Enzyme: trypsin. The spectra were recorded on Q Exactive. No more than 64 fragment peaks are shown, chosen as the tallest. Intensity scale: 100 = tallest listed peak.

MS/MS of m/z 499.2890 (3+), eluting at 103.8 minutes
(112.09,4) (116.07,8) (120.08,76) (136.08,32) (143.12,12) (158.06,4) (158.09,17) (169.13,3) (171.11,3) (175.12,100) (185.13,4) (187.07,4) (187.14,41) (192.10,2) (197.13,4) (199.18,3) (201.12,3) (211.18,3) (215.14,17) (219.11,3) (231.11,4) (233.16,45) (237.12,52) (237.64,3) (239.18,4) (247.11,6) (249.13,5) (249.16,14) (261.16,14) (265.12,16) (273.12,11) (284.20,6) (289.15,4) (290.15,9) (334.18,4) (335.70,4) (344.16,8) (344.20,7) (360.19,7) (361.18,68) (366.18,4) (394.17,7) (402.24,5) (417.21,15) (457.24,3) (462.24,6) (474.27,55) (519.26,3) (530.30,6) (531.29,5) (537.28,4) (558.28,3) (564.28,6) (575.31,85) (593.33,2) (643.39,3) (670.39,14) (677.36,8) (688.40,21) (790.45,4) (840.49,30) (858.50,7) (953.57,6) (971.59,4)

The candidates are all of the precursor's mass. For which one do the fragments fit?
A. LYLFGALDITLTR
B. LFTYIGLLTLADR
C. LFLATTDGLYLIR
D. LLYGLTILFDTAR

B, peptide LFTYIGLLTLADR.

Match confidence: 0.99
Labelled peaks: 175.12 (y1+), 575.31 (y5+), 120.08 (immonium F), 361.18 (y3+), 474.27 (y4+), 237.12 (TY-CO internal), 233.16 (a2+), 187.14 (LT-CO internal), 136.08 (immonium Y), 840.49 (y8-H2O+), 688.40 (y6+), 158.09 (y1-NH3+), 215.14 (LT internal), 265.12 (TY internal), 670.39 (y6-H2O+), 261.16 (b2+), 143.12 (IG-CO internal), 273.12 (y2-NH3+), 290.15 (y2+), 344.16 (y3-NH3+), 677.36 (b6-H2O+), 858.50 (y8+), 344.20 (b3-H2O+), 247.11 (TY-H2O internal), 284.20 (IGL internal), 249.13 (FT internal), 112.09 (immonium R-NH3), 187.07 (AD internal), 197.13 (LT-H2O internal), 231.11 (FT-H2O internal), 185.13 (LA internal), 971.59 (y9+), 790.45 (b7-H2O+), 335.70 (y6-H2O++), 334.18 (YIG internal), 457.24 (y4-NH3+), 558.28 (y5-NH3+), 171.11 (IG internal), 237.64 (y4++)